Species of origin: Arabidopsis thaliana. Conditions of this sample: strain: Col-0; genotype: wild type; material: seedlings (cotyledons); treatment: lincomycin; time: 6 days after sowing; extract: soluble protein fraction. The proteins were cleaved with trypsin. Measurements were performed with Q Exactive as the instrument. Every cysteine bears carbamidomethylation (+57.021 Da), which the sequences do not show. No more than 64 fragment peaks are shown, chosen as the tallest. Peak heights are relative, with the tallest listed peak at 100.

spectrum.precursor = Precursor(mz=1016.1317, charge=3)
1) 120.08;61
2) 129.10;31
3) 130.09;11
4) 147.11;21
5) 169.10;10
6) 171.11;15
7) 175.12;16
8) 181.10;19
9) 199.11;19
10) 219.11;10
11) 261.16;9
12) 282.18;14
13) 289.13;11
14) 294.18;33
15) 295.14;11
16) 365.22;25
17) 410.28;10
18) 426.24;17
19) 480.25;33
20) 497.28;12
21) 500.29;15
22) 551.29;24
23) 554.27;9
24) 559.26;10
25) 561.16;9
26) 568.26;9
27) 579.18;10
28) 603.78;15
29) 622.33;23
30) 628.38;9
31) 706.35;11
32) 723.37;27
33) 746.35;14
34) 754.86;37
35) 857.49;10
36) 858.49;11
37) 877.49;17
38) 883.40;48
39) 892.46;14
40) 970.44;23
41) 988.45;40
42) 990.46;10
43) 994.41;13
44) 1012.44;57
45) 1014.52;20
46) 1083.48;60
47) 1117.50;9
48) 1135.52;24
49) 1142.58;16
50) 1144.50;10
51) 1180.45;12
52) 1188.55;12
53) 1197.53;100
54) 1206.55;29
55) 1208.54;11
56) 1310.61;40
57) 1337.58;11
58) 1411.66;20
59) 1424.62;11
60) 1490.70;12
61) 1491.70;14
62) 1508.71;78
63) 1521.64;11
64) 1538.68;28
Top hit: ESDSCKPAIFAMSNPTLNAECTAADAFK (almost certain, 99%)
Mods: only the fixed ones
Monoisotopic mass: 3045.3518 Da
Precursor mass error: +7.0 ppm
Measured neutral mass: 3045.373 Da
Order taken from the database: E1-C5, K6-I9
Identified fragments: 147.11 -> y1, 294.18 -> y2, 365.22 -> y3, 480.25 -> y4, 551.29 -> y5, 622.33 -> y6, 723.37 -> y7, 883.40 -> y8, 1012.44 -> y9, 1083.48 -> y10, 1197.53 -> y11, 1310.61 -> y12, 1411.66 -> y13, 1508.71 -> y14, 754.86 -> y14(2+), 579.18 -> b5, 988.45 -> b9, 1135.52 -> b10, 568.26 -> b10(2+), 1206.55 -> b11, 603.78 -> b11(2+), 1337.58 -> b12, 1424.62 -> b13, 1538.68 -> b14, 129.10 -> y1-H2O, 130.09 -> y1-NH3, 706.35 -> y7-NH3, 1490.70 -> y14-H2O, 1491.70 -> y14-NH3, 746.35 -> y14-NH3(2+), 561.16 -> b5-H2O, 970.44 -> b9-H2O, 1117.50 -> b10-H2O, 559.26 -> b10-H2O(2+), 1188.55 -> b11-H2O, 1521.64 -> b14-NH3, 169.10 -> internal PA, 171.11 -> internal PT-CO, 181.10 -> internal PT-H2O, 199.11 -> internal PT, 219.11 -> internal FA, 261.16 -> internal IF, 282.18 -> internal PAI, 289.13 -> internal CK, 410.28 -> internal KPAI, 426.24 -> internal NPTL, 497.28 -> internal PTLNA, 500.29 -> internal PAIFA, 120.08 -> immonium F